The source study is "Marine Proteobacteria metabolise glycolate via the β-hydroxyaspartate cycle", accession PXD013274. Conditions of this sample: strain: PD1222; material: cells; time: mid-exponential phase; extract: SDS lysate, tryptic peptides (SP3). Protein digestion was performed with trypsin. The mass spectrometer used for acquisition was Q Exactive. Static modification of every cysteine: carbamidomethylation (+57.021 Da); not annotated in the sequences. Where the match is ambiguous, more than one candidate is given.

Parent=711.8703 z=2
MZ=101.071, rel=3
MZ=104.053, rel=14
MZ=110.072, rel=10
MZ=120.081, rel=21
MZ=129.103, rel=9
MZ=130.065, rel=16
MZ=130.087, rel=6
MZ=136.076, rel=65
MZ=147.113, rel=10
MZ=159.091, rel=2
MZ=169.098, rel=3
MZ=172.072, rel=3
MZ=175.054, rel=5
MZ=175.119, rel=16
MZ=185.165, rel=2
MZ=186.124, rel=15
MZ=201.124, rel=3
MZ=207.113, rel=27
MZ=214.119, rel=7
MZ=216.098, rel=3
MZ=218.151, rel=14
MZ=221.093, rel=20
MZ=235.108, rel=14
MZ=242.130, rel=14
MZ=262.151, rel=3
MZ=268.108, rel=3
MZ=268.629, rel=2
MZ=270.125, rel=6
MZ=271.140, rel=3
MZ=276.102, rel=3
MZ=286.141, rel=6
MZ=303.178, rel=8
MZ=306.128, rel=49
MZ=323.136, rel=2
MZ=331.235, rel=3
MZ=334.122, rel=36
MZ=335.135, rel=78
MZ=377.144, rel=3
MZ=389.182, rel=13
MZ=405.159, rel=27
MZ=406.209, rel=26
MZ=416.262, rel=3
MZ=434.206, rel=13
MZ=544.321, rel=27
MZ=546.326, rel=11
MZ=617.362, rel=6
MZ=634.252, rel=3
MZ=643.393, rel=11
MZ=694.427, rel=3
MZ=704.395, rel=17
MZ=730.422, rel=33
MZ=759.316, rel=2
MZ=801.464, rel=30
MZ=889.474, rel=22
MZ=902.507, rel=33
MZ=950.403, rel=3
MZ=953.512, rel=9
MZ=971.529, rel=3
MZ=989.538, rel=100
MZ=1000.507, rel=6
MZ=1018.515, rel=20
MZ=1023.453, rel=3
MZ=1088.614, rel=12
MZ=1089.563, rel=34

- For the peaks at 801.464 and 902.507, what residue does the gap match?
  gap=101.043; residue=threonine (T); residue mass=101.048

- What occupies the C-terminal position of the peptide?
  Arginine (R)

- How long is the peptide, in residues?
  14 residues in total.

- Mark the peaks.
  175.12 -> y1 +R | 303.18 -> y2 +Q | 416.26 -> y3 +I | 544.32 -> y5 +GA | 643.39 -> y6 +V | 730.42 -> y7 +S | 801.46 -> y8 +A | 902.51 -> y9 +T | 989.54 -> y10 +S | 1088.61 -> y11 +V | 221.09 -> b2 +YG | 335.14 -> b3 +N | 434.21 -> b4 +V | 971.53 -> y10-H2O | 406.21 -> a4 | 172.07 -> internal GN | 186.12 -> internal NV-CO | 214.12 -> internal NV | 271.14 -> internal GNV | 101.07 -> Imm-Q | 136.08 -> Imm-Y

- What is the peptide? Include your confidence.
  1. YGNVSTASVGAIQR, 99%

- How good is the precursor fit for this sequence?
  m/z calculated: 711.8704. Resulting error: -0.2 ppm.

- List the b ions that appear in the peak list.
  b2, b3 and b4.